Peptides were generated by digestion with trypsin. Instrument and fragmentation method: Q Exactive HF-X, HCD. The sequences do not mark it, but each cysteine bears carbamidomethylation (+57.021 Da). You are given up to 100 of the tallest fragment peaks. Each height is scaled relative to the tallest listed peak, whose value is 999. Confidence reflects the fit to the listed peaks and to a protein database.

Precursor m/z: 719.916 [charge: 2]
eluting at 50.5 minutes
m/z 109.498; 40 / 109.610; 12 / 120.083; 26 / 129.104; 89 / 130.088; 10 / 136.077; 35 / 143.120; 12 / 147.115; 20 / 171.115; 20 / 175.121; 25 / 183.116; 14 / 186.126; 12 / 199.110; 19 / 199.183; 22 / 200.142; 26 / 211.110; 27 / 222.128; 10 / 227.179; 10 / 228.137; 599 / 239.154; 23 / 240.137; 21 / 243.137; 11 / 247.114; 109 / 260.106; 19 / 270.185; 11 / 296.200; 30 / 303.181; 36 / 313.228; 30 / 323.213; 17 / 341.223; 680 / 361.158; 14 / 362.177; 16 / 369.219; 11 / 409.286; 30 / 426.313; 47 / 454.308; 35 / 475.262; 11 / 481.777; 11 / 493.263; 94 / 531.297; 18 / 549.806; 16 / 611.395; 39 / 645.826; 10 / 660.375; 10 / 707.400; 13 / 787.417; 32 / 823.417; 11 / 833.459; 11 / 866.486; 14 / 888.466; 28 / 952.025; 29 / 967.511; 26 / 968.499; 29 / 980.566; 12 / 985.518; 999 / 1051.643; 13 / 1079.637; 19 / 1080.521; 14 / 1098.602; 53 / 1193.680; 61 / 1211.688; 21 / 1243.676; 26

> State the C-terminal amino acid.
The residue is arginine (R).

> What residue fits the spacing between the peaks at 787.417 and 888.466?
The distance between the peaks is 101.049, which fits the residue mass of threonine (T), 101.048.

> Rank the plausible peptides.
INLIPTGANLEQR
Match probability: 99%

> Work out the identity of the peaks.
- 985.52: y9
- 341.22: b3
- 228.14: b2
- 493.26: y9²⁺
- 1193.68: y11-H2O
- 1098.60: y10
- 426.31: a4
- 303.18: y2
- 454.31: b4
- 787.42: y7
- 313.23: a3
- 968.50: y9-NH3
- 888.47: y8
- 211.11: b2-NH3
- 200.14: a2
- 967.51: y9-H2O
- 175.12: y1
- 199.18: int(LI-CO)
- 1211.69: y11
- 171.12: int(PT-CO)
- 199.11: int(PT)
- 323.21: b3-H2O
- 549.81: y10²⁺
- 243.14: int(LE)
- 369.22: int(IPTG)
- 227.18: int(LI)

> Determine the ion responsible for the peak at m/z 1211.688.
The peak at m/z 1211.688 comes from y11, that is, the last 11 residues (LIPTGANLEQR), charge 1+.